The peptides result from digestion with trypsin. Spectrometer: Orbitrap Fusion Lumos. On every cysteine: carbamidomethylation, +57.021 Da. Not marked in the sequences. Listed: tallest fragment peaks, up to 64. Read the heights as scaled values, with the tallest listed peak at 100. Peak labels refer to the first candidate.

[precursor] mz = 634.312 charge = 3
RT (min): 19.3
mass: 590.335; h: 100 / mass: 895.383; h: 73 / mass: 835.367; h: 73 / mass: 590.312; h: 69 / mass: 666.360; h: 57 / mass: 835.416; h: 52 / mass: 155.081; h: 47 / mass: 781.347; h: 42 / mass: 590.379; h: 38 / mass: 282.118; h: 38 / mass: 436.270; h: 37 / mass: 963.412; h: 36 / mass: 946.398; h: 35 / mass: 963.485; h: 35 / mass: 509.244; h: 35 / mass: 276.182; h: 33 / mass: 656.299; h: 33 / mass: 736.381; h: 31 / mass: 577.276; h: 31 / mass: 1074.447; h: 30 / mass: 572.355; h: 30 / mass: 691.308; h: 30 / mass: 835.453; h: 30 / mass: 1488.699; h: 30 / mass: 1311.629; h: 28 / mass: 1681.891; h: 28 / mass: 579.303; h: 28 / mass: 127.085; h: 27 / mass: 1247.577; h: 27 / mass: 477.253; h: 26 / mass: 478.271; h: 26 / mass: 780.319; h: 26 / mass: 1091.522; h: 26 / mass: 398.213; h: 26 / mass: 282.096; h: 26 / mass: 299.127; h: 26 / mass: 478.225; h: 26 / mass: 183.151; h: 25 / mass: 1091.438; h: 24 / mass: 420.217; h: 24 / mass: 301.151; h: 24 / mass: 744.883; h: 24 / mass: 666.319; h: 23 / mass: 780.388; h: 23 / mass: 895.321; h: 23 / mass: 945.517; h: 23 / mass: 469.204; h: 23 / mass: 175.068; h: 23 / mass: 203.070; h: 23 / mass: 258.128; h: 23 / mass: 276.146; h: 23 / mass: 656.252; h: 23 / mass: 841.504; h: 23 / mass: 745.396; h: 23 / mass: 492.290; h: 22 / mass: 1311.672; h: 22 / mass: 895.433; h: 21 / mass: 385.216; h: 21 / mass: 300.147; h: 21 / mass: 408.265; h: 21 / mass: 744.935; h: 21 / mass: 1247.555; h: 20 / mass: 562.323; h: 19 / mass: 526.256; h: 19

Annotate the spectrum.
175.068 a2, 203.070 b2, 276.146 y2, 282.118 b3-H2O, 299.127 int PSN, 301.151 int SNV, 478.225 y4, 526.256 int PSNVQ, 577.276 y5, 691.308 y6, 835.367 y8, 946.398 y9-NH3, 963.412 y9, 1074.447 y10-NH3, 1091.522 y10, 1488.699 y14

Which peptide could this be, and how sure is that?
{"DSPLPSNVQQGSNVSDEK": 0.99}